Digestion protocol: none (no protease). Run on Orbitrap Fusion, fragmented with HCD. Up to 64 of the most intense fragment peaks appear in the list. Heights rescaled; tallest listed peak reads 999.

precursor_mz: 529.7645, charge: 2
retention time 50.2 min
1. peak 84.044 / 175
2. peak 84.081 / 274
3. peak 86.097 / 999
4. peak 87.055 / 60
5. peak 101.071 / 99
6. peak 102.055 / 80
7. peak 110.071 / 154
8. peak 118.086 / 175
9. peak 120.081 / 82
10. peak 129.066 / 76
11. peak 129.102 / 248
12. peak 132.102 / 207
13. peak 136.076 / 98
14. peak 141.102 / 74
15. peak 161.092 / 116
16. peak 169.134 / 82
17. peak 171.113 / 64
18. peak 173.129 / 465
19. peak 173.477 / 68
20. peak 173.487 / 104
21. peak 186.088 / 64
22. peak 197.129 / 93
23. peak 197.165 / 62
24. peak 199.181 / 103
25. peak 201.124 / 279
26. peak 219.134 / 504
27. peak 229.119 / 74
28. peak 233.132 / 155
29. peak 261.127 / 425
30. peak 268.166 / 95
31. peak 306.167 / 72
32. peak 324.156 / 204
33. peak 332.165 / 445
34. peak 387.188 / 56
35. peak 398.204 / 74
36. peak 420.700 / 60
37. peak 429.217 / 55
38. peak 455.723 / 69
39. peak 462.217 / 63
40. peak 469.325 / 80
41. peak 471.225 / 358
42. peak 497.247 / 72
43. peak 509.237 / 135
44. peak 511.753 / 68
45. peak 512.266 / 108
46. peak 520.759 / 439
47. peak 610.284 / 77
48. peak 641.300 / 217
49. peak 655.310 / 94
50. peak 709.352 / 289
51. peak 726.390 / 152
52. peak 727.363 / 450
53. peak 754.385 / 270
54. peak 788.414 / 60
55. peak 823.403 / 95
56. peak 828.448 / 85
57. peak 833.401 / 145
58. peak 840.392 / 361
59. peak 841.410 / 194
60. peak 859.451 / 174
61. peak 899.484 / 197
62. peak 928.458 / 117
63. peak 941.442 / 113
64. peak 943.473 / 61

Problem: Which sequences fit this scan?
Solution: M(ox)LAPPEGQTV - confident, 99%

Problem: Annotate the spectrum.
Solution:
Imm-E-H2O: 84.044
Imm-L/I: 86.097
Imm-Q: 101.071
Imm-E: 102.055
y1+: 118.086
int GQ: 186.088
b2-CH4SO+: 197.129
y2-H2O+: 201.124
y2+: 219.134
a2+: 233.132
b2+: 261.127
b3-CH4SO+: 268.166
int PPE: 324.156
b3+: 332.165
y4-NH3+: 387.188
b4+: 429.217
int PPEGQ: 509.237
p-H2O++: 520.759
int PPEGQT: 610.284
b6+: 655.310
y7-H2O+: 709.352
y7+: 727.363
b8+: 840.392
b9+: 941.442

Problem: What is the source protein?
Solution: Structural maintenance of chromosomes protein 2 (SMC2, O95347), residues 1055 to 1064.

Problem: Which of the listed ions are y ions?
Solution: y1, y2 and y7.

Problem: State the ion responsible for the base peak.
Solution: The ion Imm-L/I accounts for m/z 86.097: the immonium ion of leucine or isoleucine.

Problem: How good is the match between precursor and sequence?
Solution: The error is +2.9 ppm relative to the theoretical m/z of 529.7630.